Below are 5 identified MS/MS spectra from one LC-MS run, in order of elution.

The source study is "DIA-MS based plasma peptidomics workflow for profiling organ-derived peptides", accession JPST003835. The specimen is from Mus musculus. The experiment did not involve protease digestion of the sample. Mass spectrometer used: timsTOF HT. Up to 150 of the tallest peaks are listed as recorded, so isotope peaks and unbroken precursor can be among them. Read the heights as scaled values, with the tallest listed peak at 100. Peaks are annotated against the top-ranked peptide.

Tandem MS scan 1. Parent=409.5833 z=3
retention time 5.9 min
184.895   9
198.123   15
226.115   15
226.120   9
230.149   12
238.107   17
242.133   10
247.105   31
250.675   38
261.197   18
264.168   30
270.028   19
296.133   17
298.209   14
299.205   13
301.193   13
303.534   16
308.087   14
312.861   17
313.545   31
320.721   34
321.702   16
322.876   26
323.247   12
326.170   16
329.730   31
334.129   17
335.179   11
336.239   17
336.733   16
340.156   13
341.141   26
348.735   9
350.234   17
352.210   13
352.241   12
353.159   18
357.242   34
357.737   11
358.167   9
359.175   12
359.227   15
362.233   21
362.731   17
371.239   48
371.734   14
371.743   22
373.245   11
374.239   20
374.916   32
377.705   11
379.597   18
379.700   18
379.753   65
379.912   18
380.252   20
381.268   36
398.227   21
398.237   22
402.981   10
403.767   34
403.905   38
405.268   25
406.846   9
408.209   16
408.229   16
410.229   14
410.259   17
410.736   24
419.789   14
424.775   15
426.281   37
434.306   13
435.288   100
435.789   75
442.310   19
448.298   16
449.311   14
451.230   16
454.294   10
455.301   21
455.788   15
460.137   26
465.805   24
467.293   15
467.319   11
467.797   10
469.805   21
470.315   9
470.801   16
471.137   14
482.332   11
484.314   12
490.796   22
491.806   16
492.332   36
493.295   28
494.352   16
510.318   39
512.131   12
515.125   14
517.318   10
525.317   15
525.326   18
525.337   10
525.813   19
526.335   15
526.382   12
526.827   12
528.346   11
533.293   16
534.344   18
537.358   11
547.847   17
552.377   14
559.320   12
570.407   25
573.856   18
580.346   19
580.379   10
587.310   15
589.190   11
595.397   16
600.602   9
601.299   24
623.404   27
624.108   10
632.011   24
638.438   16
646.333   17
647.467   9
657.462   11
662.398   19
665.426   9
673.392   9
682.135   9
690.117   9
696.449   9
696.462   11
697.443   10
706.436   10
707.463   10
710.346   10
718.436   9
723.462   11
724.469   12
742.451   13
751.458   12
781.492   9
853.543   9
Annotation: 299.205 b3, 320.721 b6(2+), 403.905 precursor-NH3(3+), 455.301 b4, 469.805 b10(2+), 547.847 b12(2+), 587.310 y8, 623.404 b6-NH3, 697.443 b7
Sequence: KVARKGGGLAGVGG
Certainty: 90%

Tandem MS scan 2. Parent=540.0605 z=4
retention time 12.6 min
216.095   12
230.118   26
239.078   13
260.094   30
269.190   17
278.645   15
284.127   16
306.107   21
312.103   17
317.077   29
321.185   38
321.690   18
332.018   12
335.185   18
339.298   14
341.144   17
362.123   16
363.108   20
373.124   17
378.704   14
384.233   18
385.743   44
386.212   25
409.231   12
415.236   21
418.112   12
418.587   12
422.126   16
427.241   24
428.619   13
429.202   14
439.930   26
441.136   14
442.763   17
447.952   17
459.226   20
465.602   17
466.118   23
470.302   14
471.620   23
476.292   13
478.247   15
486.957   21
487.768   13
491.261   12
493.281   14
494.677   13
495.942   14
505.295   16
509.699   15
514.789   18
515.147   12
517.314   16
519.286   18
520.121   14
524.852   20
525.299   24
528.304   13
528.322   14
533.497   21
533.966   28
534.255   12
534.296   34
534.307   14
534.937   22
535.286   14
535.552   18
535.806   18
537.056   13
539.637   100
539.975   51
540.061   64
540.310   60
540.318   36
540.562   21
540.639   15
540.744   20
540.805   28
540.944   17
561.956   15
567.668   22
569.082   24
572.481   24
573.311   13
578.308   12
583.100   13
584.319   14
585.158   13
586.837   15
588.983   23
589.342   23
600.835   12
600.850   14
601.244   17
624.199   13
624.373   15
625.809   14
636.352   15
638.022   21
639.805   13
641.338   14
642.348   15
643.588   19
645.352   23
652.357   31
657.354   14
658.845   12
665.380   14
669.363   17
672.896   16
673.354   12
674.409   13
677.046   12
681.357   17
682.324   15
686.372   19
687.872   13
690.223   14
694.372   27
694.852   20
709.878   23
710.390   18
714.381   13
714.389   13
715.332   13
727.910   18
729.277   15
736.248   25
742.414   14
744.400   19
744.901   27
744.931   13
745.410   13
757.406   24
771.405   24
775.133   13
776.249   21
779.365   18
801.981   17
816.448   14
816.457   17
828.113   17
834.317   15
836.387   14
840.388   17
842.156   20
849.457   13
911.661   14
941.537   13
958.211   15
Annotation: 230.118 b5(2+), 278.645 b6(2+), 335.185 b7(2+), 378.704 b8(2+), 385.743 y7(2+), 442.763 y8(2+), 459.226 b5, 535.552 precursor-H2O(4+), 535.806 precursor-NH3(4+), 638.022 b19(3+), 669.363 b7, 672.896 y12(2+), 694.372 b14(2+), 744.931 y14(2+), 771.405 b16(2+), 941.537 y9
Sequence: GSRTGPLSGKKFGNPGEKLVK
Certainty: 90%

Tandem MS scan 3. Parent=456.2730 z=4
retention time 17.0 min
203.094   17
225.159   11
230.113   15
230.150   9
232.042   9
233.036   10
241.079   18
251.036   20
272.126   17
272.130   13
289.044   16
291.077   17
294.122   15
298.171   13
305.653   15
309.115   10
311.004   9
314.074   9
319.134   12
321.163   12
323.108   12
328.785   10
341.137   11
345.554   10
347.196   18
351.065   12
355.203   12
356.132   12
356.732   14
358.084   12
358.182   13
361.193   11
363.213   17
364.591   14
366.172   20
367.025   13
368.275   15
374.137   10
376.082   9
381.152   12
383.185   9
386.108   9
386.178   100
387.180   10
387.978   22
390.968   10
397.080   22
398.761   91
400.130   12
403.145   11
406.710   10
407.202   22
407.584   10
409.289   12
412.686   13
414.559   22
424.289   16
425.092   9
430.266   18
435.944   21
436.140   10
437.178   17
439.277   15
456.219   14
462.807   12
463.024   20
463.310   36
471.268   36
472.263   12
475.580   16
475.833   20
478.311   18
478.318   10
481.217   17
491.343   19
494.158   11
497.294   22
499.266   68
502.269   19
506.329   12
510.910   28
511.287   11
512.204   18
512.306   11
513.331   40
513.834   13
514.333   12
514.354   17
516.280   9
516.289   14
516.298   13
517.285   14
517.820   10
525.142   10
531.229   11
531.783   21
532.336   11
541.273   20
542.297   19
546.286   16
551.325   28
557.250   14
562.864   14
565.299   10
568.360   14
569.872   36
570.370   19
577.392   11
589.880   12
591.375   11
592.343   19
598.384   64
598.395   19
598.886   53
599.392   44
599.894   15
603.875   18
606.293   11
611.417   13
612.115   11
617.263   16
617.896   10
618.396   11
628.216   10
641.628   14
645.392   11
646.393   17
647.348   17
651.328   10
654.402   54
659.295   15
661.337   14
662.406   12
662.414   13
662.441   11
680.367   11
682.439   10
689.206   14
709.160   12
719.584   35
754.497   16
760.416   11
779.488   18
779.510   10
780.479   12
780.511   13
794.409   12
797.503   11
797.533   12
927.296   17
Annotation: 305.653 b5-NH3(2+), 358.182 a3, 386.178 b3, 387.180 b3 13C, 398.761 y7(2+), 462.807 y8(2+), 471.268 a4, 499.266 b4, 513.331 y9(2+), 513.834 y9(2+) 13C, 514.333 y9(2+) 13C2, 569.872 y10(2+), 570.370 y10(2+) 13C, 598.384 y11(2+), 598.886 y11(2+) 13C, 599.392 y11(2+) 13C2, 599.894 y11(2+) 13C3, 662.414 y12(2+), 682.439 y6-NH3, 779.488 y7-NH3
Sequence: RDNIQGITKPAIRRLA
Certainty: 99%

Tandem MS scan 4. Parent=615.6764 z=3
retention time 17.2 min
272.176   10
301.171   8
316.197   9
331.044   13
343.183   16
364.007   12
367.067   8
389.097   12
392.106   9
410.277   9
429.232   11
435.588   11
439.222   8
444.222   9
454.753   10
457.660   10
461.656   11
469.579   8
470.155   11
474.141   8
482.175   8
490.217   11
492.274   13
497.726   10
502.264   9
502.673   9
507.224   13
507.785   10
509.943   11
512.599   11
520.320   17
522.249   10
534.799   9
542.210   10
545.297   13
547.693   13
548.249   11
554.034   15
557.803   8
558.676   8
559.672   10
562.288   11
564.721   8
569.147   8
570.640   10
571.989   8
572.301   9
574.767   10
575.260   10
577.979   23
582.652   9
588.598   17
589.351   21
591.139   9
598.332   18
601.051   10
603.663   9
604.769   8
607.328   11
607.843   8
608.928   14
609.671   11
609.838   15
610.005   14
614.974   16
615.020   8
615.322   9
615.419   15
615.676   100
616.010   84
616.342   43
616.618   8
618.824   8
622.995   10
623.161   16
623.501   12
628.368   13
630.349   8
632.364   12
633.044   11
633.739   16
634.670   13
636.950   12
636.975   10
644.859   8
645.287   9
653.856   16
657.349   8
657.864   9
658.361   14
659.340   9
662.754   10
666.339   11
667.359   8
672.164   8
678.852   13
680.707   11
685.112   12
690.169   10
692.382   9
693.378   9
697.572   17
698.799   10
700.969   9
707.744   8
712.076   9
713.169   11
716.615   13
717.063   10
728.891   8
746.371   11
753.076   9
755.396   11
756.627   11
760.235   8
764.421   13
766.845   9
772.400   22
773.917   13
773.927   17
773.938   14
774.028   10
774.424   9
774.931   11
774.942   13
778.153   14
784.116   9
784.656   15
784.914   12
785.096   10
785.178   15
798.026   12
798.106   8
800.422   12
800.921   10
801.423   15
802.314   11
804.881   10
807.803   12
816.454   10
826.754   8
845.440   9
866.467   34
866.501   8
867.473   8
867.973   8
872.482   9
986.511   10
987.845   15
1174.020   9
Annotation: 272.176 a2, 343.183 b5(2+), 557.803 b9(2+), 577.979 y15(3+), 598.332 b10-H2O(2+), 607.328 b10(2+), 609.671 precursor-H2O(3+), 610.005 precursor-H2O(3+) 13C, 615.676 precursor(3+), 616.010 precursor(3+) 13C, 616.342 precursor(3+) 13C2, 632.364 y6, 644.859 y12(2+), 657.864 b11(2+), 658.361 b11(2+) 13C, 667.359 b5-H2O, 764.421 y14-H2O(2+), 772.400 b6, 800.422 b14(2+), 800.921 b14(2+) 13C, 801.423 b14(2+) 13C2, 866.467 y15(2+), 986.511 b8
Sequence: LWEKQSVDKVTSPTKV
Certainty: 90%

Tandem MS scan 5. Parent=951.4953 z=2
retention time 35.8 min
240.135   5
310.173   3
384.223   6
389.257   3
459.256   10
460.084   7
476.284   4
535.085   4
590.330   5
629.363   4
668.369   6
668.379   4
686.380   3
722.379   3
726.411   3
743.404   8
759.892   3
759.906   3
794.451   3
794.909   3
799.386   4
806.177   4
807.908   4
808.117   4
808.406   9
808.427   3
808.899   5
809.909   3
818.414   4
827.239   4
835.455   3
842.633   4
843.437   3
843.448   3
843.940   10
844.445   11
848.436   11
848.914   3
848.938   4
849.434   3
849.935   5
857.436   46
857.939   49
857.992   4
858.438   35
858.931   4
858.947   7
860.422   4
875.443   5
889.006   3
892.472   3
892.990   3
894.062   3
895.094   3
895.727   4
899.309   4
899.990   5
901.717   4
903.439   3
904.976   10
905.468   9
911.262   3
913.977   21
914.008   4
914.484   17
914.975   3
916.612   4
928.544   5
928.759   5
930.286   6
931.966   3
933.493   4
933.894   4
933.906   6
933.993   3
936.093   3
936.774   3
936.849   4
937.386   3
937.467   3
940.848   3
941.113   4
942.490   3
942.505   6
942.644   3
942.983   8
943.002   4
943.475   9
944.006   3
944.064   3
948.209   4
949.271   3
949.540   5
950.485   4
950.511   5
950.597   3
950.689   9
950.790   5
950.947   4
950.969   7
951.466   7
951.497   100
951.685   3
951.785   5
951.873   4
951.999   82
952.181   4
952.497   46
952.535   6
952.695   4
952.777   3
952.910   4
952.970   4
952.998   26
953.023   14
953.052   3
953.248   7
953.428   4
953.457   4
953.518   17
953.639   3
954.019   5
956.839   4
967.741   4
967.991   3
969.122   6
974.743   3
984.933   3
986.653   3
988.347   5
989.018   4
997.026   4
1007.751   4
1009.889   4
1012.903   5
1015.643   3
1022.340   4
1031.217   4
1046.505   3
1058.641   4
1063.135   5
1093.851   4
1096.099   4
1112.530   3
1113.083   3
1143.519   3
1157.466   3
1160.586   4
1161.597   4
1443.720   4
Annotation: 384.223 y4-H2O, 389.257 int(FLK), 459.256 y5, 476.284 b4, 590.330 b6, 629.363 y7, 686.380 y8, 722.379 b19(2+), 743.404 y9, 799.386 b21-NH3(2+), 807.908 b21(2+), 818.414 b10, 848.436 b22-H2O(2+), 848.914 b22-NH3(2+), 848.938 b22-H2O(2+) 13C, 849.434 b22-H2O(2+) 13C2, 849.935 b22-H2O(2+) 13C3, 857.436 b22(2+), 857.939 b22(2+) 13C, 858.438 b22(2+) 13C2, 875.443 b11, 904.976 b23-H2O(2+), 913.977 b23(2+), 914.484 b23(2+) 13C, 942.490 precursor-H2O(2+), 942.983 precursor-NH3(2+), 951.497 precursor(2+), 1046.505 b14, 1443.720 b19
Sequence: SFLKGGGGGGGGGGLGGGLGNVLG
Certainty: 90%